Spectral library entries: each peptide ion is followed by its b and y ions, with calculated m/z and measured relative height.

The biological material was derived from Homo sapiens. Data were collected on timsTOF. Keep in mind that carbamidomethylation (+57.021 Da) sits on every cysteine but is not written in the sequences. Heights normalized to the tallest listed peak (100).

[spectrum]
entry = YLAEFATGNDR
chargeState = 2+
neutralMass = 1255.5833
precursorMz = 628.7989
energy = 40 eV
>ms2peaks
277.1547   25 "b2"
290.1459   50 "y2"
348.1918   33 "b3"
461.2103   72 "y4"
477.2344   35 "b4"
562.2580   35 "y5"
624.3028   29 "b5"
633.2951   77 "y6"
780.3635   100 "y7"
909.4061   46 "y8"
967.4520   19 "b9"
980.4432   73 "y9"
1093.5272   22 "y10"

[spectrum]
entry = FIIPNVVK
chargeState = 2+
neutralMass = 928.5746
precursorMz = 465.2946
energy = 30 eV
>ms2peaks
246.1812   32 "y2"
261.1598   21 "b2"
345.2496   25 "y3"
459.2926   19 "y4"
556.3453   100 "y5"
669.4294   65 "y6"
782.5134   14 "y7"

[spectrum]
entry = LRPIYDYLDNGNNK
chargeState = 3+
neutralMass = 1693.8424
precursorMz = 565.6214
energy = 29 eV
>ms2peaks
261.1557   46 "y2"
375.1987   45 "y3"
432.2201   33 "y4"
480.3293   53 "b4"
546.2631   100 "y5"
575.3006   22 "b9²⁺"
643.3926   24 "b5"
661.2900   38 "y6"
758.4196   99 "b6"
774.3741   17 "y7"
791.3864   26 "y13²⁺"
921.4829   31 "b7"
937.4374   24 "y8"

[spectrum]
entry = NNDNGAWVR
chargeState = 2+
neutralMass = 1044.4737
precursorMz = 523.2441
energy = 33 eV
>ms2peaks
460.2667   100 "y3"
531.3038   65 "y4"
588.3253   54 "y5"
702.3682   44 "y6"
817.3951   85 "y7"
931.4380   37 "y8"

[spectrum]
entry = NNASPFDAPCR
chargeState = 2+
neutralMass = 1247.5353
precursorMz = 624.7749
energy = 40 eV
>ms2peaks
229.0931   33 "b2"
300.1302   68 "b3"
432.2024   55 "y3"
503.2395   58 "y4"
618.2664   38 "y5"
746.3104   31 "b7"
765.3348   38 "y6"
862.3876   100 "y7"
949.4196   35 "y8"
1020.4567   17 "y9"

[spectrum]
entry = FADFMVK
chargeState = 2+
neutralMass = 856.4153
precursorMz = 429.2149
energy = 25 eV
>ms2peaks
246.1812   19 "y2"
334.1397   100 "b3"
377.2217   40 "y3"
524.2901   41 "y4"
639.3171   27 "y5"
710.3542   72 "y6"